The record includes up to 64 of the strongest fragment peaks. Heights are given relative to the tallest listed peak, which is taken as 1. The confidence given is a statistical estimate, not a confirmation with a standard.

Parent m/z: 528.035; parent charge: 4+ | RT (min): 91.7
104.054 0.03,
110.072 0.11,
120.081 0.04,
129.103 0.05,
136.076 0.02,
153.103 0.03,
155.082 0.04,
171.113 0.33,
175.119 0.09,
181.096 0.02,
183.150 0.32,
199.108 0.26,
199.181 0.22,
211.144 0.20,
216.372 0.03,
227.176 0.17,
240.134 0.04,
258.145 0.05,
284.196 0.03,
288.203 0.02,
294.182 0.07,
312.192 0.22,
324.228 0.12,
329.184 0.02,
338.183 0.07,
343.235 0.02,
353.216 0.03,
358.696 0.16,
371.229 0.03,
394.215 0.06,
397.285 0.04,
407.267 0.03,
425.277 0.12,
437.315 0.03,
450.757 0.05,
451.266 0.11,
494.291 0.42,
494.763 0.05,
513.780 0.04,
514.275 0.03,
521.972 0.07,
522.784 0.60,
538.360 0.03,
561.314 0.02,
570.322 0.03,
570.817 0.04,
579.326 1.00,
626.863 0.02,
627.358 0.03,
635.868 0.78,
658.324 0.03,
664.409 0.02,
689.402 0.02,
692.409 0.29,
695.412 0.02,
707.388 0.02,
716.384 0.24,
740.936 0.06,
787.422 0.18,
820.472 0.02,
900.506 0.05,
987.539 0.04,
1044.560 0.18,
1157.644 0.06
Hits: no peptide assigned
A peptide near this m/z would explain some peaks: TPILLGSLAHQIYR [z=3] - y1 175.119, b2 199.108, b3 312.192, y2 338.183, b4 425.277, y3 451.266, b5 538.360, y4 579.326, y5 716.384, y6 787.422, y7 900.506, y8 987.539, y9 1044.560, y10 1157.644

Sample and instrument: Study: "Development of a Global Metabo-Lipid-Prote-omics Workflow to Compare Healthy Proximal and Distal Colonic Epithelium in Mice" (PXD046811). Taxonomy: Mus musculus. The sample: genotype: wild type; health: healthy. The sample was digested using trypsin. The peptide ions were fragmented by HCD; the mass spectrometer was Q Exactive HF-X.